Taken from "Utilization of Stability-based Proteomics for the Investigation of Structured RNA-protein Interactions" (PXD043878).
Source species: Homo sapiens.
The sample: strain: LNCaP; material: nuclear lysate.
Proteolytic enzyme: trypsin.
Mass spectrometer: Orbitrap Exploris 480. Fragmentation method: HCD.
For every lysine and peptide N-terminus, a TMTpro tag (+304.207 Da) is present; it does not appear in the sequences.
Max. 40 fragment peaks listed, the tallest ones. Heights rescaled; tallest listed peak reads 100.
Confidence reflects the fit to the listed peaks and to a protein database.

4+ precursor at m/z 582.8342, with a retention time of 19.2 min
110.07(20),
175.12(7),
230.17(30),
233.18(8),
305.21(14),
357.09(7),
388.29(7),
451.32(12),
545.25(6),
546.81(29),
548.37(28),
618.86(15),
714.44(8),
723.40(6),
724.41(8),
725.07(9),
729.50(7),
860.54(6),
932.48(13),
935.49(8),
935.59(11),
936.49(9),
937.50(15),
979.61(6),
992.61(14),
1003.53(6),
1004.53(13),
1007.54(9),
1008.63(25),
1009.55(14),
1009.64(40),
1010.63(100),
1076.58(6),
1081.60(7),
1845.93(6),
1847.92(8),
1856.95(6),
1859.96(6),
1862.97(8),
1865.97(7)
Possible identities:
1. KAAGQGDMRQEPK [very likely, 90%]
Modifications: only the fixed ones
Molecular formula: C81[13C]21H173N23[15N]6O29S
Intensity explained: 17%
Backbone bonds with an ion: 3 of 12
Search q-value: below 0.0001
Measured neutral mass: 2327.308 Da
Residues the ladder does not order: K1-D7, M8-E11
What each peak is:
y6 2+: 546.81
y2: 548.37
b7 2+: 618.86
whole tag: 305.21
y1: 451.32